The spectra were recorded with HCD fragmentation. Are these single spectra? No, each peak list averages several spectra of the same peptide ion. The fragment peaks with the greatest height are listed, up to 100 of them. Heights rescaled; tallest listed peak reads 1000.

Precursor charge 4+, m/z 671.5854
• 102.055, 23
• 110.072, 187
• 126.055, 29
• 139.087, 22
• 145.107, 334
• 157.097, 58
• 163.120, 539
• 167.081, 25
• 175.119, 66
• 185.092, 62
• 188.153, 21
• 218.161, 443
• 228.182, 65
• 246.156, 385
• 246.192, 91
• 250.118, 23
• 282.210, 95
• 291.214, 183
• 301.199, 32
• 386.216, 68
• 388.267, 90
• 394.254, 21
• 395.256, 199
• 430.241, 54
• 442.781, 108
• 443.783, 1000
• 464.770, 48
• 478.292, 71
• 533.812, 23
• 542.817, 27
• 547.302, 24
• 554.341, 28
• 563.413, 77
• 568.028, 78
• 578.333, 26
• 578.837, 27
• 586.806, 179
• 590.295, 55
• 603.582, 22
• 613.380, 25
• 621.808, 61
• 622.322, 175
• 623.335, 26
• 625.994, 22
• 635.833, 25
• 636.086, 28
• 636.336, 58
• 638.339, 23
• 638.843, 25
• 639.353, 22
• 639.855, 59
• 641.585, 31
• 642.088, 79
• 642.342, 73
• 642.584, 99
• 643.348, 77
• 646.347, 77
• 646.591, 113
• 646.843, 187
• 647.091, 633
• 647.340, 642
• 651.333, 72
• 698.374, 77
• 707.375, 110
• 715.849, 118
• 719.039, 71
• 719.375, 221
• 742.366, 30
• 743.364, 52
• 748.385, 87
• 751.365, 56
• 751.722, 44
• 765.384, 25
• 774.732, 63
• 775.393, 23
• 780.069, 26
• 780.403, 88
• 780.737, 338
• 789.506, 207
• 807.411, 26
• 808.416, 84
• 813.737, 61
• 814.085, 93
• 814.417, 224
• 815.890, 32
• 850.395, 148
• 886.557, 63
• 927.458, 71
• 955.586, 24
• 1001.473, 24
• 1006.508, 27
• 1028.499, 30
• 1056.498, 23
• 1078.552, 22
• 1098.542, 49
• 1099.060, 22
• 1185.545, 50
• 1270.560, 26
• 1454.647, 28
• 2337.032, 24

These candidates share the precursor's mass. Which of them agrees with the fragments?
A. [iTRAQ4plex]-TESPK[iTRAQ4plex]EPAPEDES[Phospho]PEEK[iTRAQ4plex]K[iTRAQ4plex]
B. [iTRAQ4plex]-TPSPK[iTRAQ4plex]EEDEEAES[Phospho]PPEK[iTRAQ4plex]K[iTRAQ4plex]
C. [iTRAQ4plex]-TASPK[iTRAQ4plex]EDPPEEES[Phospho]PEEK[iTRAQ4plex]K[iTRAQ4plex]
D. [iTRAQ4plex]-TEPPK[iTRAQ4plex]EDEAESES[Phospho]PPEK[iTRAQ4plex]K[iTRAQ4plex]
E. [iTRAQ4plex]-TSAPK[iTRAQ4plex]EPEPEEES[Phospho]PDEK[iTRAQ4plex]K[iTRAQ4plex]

Best fit: B
The b and y ions that match come to 4 for A, 15 for B, 4 for C, 11 for D and 5 for E.

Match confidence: confident, 99%
Ion assignments: 102.055: Imm-E; 145.107: cleaved tag; 157.097: internal PS-CO; 167.081: internal PS-H2O; 185.092: internal PS; 218.161: a1; 246.156: b1; 282.210: y2²⁺; 291.214: y1; 395.256: y4²⁺; 430.241: b3; 443.783: y5²⁺; 464.770: b6²⁺; 478.292: y6-H3PO4²⁺; 542.817: y7-H3PO4²⁺; 554.341: internal PSPK[iTRAQ4plex]; 563.413: y2; 578.333: y8-H3PO4²⁺; 578.837: y8-H3PO4²⁺ M+1; 586.806: b8²⁺; 647.091: precursor-H3PO4⁴⁺; 647.340: precursor-H3PO4⁴⁺ M+1; 651.333: b9²⁺; 707.375: y10-H3PO4²⁺; 715.849: b10²⁺; 742.366: b11-H2O²⁺; 743.364: internal PK[iTRAQ4plex]EED; 751.365: b11²⁺; 789.506: y4; 815.890: b12²⁺; 850.395: b13-H3PO4²⁺; 886.557: y5; 955.586: y6-H3PO4; 1078.552: y15-H3PO4²⁺